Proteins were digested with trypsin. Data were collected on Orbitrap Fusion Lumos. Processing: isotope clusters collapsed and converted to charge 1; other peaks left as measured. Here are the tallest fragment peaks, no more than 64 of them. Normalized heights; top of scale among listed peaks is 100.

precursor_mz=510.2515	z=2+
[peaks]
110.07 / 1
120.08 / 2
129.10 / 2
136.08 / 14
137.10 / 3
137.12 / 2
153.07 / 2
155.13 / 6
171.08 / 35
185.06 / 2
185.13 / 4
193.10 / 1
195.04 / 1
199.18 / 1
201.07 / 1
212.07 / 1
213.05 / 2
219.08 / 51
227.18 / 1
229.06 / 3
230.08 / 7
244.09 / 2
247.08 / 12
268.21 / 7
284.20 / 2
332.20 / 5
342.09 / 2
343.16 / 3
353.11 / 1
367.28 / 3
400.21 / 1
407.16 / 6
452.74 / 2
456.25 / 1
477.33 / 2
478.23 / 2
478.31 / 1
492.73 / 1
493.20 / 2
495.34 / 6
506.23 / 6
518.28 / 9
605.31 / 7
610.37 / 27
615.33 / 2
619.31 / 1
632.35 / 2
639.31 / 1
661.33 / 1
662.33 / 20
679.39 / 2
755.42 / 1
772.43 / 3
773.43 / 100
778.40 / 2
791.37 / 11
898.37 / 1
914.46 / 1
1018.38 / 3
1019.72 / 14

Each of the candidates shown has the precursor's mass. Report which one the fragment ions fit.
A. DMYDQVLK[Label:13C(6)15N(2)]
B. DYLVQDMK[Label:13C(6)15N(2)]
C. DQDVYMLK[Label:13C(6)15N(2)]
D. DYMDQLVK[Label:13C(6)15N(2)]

Result: A, DMYDQVLK[Label:13C(6)15N(2)]. Match counts for b and y ions: 8 for A, 3 for B, 4 for C and 5 for D.

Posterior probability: 99%
Peak labels: imm(Y) at 136.08; y1-18 at 137.12; y1 at 155.13; a2 at 219.08; b2-18 at 229.06; int DQ at 244.09; b2 at 247.08; y2 at 268.21; int DQV at 343.16; y3 at 367.28; int YDQ at 407.16; y7^2+ at 452.74; int DQVL at 456.25; y4-18 at 477.33; y4-17 at 478.31; y4 at 495.34; int YDQV at 506.23; y5 at 610.37; y6-18 at 755.42; y6 at 773.43